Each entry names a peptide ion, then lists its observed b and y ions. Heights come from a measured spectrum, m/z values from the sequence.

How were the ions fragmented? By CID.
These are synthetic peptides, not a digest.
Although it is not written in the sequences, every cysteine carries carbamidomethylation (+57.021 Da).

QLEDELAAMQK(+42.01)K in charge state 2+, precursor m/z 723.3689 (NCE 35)
(242.150, 5) [b2]
(317.218, 36) [y2]
(371.193, 3) [b3]
(445.277, 74) [y3]
(480.763, 2) [y8^2+]
(486.219, 2) [b4]
(538.276, 3) [y9^2+]
(576.317, 70) [y4]
(602.798, 8) [y10^2+]
(615.262, 7) [b5]
(647.354, 100) [y5]
(650.316, 7) [b11^2+]
(659.340, 8) [y11^2+]
(718.392, 23) [y6]
(799.383, 20) [b7]
(831.476, 36) [y7]
(870.420, 25) [b8]
(960.518, 17) [y8]
(1001.461, 41) [b9]
(1075.545, 19) [y9]
(1129.519, 14) [b10]
(1204.588, 27) [y10]
(1299.625, 86) [b11]
(1317.672, 1) [y11]

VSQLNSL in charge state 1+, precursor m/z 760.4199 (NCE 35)
(219.134, 1) [y2]
(315.166, 28) [b3]
(333.177, 8) [y3]
(428.250, 52) [b4]
(446.261, 20) [y4]
(542.293, 100) [b5]
(574.320, 26) [y5]
(629.325, 93) [b6]
(661.352, 7) [y6]

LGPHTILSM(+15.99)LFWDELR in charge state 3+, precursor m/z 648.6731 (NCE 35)
(288.203, 5) [y2]
(359.680, 5) [y5^2+]
(405.224, 7) [b4]
(417.246, 6) [y3]
(433.214, 11) [y6^2+]
(483.758, 40) [b9^2+]
(489.756, 13) [y7^2+]
(506.272, 1) [b5]
(532.273, 42) [y4]
(540.299, 66) [b10^2+]
(563.273, 6) [y8^2+]
(606.790, 12) [y9^2+]
(613.834, 47) [b11^2+]
(619.356, 5) [b6]
(706.873, 21) [b12^2+]
(718.352, 100) [y5]
(719.874, 5) [y11^2+]
(732.440, 7) [b7]
(764.387, 10) [b13^2+]
(819.472, 4) [b8]
(828.908, 10) [b14^2+]
(865.420, 42) [y6]
(885.450, 10) [b15^2+]
(887.453, 2) [y14^2+]
(966.508, 11) [b9]
(978.504, 14) [y7]
(1079.592, 14) [b10]
(1226.660, 5) [b11]